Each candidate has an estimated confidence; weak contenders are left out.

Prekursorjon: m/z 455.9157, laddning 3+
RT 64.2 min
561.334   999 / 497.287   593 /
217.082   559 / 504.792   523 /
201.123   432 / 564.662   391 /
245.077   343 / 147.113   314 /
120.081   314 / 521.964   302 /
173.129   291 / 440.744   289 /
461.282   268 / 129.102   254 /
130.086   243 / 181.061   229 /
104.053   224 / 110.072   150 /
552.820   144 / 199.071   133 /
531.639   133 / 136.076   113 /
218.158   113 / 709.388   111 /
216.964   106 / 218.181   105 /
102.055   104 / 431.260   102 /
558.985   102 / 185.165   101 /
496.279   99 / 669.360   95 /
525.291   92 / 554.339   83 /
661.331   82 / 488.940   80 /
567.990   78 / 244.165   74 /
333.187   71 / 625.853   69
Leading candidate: DELFRMLSARK
Reliability: very strong
Alternative assignments: none in contention
Chemical formula: C59H100N18O17S; Calculated monoisotopic mass: 1364.7235 Da; Precursor error: +1.3 ppm; Bonds covered: 7 of 10; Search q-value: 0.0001; Taxon: Mus musculus; Order taken from the database: M6-L7, S8-R10
Peak labels:
561.334   999 <y9++> / 497.287   593 <?> /
217.082   559 <a2> / 504.792   523 <y8++> /
201.123   432 <internal-LS> / 564.662   391 <?> /
245.077   343 <b2> / 147.113   314 <y1> /
120.081   314 <imm. F> / 521.964   302 <?> /
173.129   291 <internal-LS-CO> / 440.744   289 <?> /
461.282   268 <y4> / 129.102   254 <y1-H2O> /
130.086   243 <y1-NH3> / 181.061   229 <?> /
104.053   224 <imm. M> / 110.072   150 <?> /
552.820   144 <y9-NH3++> / 199.071   133 <?> /
531.639   133 <?> / 136.076   113 <?> /
218.158   113 <?> / 709.388   111 <?> /
216.964   106 <?> / 218.181   105 <?> /
102.055   104 <imm. E> / 431.260   102 <y7++> /
558.985   102 <?> / 185.165   101 <?> /
496.279   99 <y8-NH3++> / 669.360   95 <?> /
525.291   92 <?> / 554.339   83 <?> /
661.331   82 <b5> / 488.940   80 <?> /
567.990   78 <?> / 244.165   74 <?> /
333.187   71 <?> / 625.853   69 <y10++>

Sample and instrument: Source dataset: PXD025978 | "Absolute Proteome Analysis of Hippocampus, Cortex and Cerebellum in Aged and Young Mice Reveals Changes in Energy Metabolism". Source species: Mus musculus. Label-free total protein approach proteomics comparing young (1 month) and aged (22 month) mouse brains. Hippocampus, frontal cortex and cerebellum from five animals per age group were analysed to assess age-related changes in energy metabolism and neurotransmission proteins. Proteins were proteolysed with trypsin. How were the spectra acquired? On Q Exactive HF, using HCD.